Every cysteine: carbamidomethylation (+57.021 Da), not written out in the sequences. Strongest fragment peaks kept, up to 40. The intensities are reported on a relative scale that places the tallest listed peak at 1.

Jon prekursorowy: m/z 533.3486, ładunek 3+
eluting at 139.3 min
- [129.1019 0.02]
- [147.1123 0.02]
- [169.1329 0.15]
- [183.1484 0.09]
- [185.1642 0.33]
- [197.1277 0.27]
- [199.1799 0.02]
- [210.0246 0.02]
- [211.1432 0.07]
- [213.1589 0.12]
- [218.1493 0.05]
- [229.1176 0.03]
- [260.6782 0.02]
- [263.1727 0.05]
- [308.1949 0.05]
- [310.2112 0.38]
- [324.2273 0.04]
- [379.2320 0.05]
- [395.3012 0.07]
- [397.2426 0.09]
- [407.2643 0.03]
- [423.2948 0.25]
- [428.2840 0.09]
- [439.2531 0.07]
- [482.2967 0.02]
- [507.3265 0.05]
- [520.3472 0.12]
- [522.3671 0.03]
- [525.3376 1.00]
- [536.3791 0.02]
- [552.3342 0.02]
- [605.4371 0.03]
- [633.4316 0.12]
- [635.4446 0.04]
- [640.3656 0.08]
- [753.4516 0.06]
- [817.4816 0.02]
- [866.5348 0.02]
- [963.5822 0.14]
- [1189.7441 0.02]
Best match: LVPVLLPLLDPPIAK
Confidence: firm
Mods: none
Monoisotopic mass: 1597.0219 Da
Precursor error: +1.3 ppm
Intensity explained: 91%
Bonds covered: 12 of 14
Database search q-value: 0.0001
Residues whose order the peaks leave open: L1-V2, P12-I13
Labelled peaks: {"147.11": "y1", "218.15": "y2", "428.28": "y4", "525.34": "y5", "263.17": "y5^2+", "640.37": "y6", "753.45": "y7", "866.53": "y8", "963.58": "y9", "482.30": "y9^2+", "1189.74": "y11", "213.16": "b2", "310.21": "b3", "522.37": "b5", "635.44": "b6", "129.10": "y1-18", "185.16": "a2", "169.13": "internal VP-28", "183.15": "internal LP-28", "197.13": "internal VP", "211.14": "internal LP", "229.12": "internal LD", "308.19": "internal PPI", "324.23": "internal LLP", "379.23": "internal PPIA", "423.29": "internal PVLL", "439.25": "internal PLLD", "520.35": "internal PVLLP", "633.43": "internal PVLLPL"}

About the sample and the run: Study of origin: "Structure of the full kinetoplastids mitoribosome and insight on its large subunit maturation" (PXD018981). The study's record names Leishmania tarentolae and Trypanosoma cruzi cruzi. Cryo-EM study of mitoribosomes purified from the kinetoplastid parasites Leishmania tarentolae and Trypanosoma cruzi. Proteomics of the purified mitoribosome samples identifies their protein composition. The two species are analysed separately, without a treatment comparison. Digestion of the proteins employed trypsin. For these measurements the instrument was Q Exactive.